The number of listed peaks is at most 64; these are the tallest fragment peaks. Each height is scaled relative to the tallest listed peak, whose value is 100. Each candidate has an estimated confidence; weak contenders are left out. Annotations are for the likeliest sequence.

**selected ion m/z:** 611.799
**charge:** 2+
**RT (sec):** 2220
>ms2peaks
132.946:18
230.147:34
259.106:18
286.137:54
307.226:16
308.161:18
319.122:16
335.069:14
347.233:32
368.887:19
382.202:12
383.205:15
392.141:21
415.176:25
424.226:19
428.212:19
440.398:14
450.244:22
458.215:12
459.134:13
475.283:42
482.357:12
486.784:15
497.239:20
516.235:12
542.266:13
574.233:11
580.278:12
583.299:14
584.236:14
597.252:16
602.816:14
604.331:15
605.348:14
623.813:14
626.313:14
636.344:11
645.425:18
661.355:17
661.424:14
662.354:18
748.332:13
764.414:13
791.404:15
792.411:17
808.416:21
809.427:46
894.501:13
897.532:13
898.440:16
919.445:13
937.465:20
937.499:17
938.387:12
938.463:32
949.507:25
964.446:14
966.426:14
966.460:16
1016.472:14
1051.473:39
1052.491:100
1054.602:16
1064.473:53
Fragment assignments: b2 286.137, y3 347.233, b3 415.176, internal GEQL 428.212, y4 475.283, y5 604.331, y6 661.355, y7-17 791.404, y7 808.416, y8-18 919.445, y8 937.465, y9 1052.491
ID: [+57.0215]-LDEFGEQLSK
Reliability: likely, 75%
Other contenders: none found

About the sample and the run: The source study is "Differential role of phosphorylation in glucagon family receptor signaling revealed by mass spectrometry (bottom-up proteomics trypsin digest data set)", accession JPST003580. Sample source (organism): Homo sapiens. The sample: strain: FreeStyle 293-F; material: cells; treatment: vehicle (DMSO); time: 10 min. Digestion: trypsin.